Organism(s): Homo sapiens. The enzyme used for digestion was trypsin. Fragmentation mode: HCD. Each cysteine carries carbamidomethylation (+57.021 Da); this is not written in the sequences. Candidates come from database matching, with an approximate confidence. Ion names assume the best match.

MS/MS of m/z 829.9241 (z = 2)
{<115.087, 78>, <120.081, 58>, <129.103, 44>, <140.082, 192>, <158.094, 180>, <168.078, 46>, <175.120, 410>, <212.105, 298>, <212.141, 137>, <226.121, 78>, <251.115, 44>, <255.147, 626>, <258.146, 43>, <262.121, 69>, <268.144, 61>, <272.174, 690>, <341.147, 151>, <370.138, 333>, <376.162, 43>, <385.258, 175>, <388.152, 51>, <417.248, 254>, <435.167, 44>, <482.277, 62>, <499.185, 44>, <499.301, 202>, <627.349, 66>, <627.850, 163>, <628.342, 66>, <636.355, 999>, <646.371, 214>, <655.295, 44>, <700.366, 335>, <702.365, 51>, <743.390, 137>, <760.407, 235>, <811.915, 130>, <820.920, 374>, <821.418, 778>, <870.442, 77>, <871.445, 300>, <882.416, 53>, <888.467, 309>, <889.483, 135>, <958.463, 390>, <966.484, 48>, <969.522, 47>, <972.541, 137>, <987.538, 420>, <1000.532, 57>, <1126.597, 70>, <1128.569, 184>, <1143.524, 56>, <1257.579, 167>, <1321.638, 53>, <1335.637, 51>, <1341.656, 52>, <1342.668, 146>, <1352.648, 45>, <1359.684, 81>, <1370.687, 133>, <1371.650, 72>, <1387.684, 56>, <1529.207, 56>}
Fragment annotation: {"636.355": "y10^2", "821.418": "prec-NH3^2", "272.174": "y2", "255.147": "y2-NH3", "987.538": "y8", "175.120": "y1", "820.920": "prec-H2O^2", "370.138": "b4-H2O", "888.467": "y7", "871.445": "y7-NH3", "760.407": "y6", "646.371": "y5", "499.301": "y4", "158.094": "a2", "385.258": "y3", "1257.579": "b11-NH3", "743.390": "y6-NH3", "1359.684": "a12", "262.121": "NF internal", "482.277": "y4-NH3", "120.081": "immonium F", "1387.684": "b12", "1143.524": "b10-NH3", "882.416": "b8-NH3", "388.152": "b4", "168.078": "b2-H2O", "499.185": "b5-NH3", "376.162": "NFN internal"}
Sequences that fit:
- QGSDQRVQNFNLPR (confident)
Modifications: none
Precursor neutral mass: 1657.834 Da
Residues the ladder does not order: Q1-D4, Q5-R6